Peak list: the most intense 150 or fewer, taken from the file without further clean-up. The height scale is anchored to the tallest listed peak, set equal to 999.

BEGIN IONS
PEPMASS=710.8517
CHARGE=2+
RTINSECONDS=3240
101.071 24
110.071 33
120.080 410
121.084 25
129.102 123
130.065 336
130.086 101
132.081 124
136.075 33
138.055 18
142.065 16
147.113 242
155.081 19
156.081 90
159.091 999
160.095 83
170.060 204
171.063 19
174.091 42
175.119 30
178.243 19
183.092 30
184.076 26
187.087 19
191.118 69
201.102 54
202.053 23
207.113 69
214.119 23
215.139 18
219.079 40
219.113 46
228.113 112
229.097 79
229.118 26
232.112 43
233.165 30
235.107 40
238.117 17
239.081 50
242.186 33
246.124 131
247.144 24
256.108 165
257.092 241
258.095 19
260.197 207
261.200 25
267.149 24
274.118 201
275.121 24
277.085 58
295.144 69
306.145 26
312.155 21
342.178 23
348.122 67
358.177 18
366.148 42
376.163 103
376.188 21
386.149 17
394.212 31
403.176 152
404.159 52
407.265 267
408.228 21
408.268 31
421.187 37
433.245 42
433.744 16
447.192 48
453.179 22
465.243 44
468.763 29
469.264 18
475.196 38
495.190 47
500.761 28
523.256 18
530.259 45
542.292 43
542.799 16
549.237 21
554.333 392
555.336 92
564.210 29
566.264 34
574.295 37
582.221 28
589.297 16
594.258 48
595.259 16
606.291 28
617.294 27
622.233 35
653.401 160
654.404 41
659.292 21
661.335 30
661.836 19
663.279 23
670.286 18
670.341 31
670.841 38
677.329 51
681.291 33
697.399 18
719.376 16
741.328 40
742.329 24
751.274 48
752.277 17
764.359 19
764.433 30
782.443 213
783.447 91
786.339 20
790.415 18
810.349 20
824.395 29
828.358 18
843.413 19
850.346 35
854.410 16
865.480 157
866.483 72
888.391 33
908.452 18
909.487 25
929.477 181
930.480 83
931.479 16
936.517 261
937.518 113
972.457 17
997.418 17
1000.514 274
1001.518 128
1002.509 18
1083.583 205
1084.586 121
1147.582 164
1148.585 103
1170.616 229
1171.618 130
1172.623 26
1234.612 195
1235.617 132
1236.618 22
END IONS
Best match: WSFAM[Oxidation]EVFFLK
Chance of being right: 0.99
Also possible: none close
Modified residues: oxidation on M5; Molecular formula: C71H97N13O16S; Error: -0.6 ppm; Matched intensity: 72%; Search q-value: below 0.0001; Order taken from the database: none
Interpreted peaks:
* 120.080 = imm(F)
* 121.084 = imm(F) isotope
* 129.102 = y1-H2O
* 130.086 = y1-NH3
* 147.113 = y1
* 159.091 = imm(W)
* 160.095 = imm(W) isotope
* 191.118 = internal FA-CO
* 207.113 = internal SF-CO
* 219.079 = internal AM[Oxidation]
* 219.113 = internal FA
* 229.118 = internal EV
* 235.107 = internal SF
* 242.186 = y2-H2O
* 246.124 = a2
* 247.144 = internal VF
* 256.108 = b2-H2O
* 260.197 = y2
* 261.200 = y2 isotope
* 267.149 = internal FF-CO
* 274.118 = b2
* 275.121 = b2 isotope
* 277.085 = internal M[Oxidation]E
* 295.144 = internal FF
* 306.145 = internal SFA
* 348.122 = internal AM[Oxidation]E
* 358.177 = internal EVF-H2O
* 366.148 = internal FAM[Oxidation]
* 376.188 = internal EVF
* 394.212 = internal VFF
* 403.176 = b3-H2O
* 407.265 = y3
* 408.228 = internal FFL
* 408.268 = y3 isotope
* 421.187 = b3
* 433.245 = y7-CH4SO++
* 433.744 = y7-CH4SO++ isotope
* 447.192 = internal AM[Oxidation]EV
* 453.179 = internal SFAM[Oxidation]
* 465.243 = y7++
* 468.763 = y8-CH4SO++
* 469.264 = y8-CH4SO++ isotope
* 495.190 = internal FAM[Oxidation]E
* 500.761 = y8++
* 523.256 = internal EVFF
* 542.292 = y9-CH4SO++
* 542.799 = y9-CH4SO++ isotope
* 554.333 = y4
* 555.336 = y4 isotope
* 574.295 = y9++
* 653.401 = y5
* 654.404 = y5 isotope
* 764.433 = y6-H2O
* 782.443 = y6
* 783.447 = y6 isotope
* 865.480 = y7-CH4SO
* 866.483 = y7-CH4SO isotope
* 929.477 = y7
* 930.480 = y7 isotope
* 931.479 = y7 2nd isotope
* 936.517 = y8-CH4SO
* 937.518 = y8-CH4SO isotope
* 1000.514 = y8
* 1001.518 = y8 isotope
* 1083.583 = y9-CH4SO
* 1084.586 = y9-CH4SO isotope
* 1147.582 = y9
* 1148.585 = y9 isotope
* 1170.616 = y10-CH4SO
* 1171.618 = y10-CH4SO isotope
* 1172.623 = y10-CH4SO 2nd isotope
* 1234.612 = y10
* 1235.617 = y10 isotope
* 1236.618 = y10 2nd isotope
Probable second peptide in the scan: VNQIGSLTETLEAIEM[Oxidation]AHR (3+), giving y1 175.119, b2 214.119, b3 342.178, y5 659.292, y7 843.413, y8 972.457

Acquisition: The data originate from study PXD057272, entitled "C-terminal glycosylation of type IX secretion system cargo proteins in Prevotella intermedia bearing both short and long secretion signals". This sample is of Prevotella intermedia ATCC 25611 = DSM 20706 origin. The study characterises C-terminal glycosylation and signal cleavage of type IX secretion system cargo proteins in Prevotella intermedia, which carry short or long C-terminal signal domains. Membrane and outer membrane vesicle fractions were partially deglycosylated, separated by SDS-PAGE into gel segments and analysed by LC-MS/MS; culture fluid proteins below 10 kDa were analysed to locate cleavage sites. Sample details: strain: ATCC 25611; medium: brain-heart infusion and tryptic soy broth with hemin, vitamin K and cysteine; time: 24 h growth. Peptides were generated by digestion with trypsin. MS used: Orbitrap Fusion Lumos.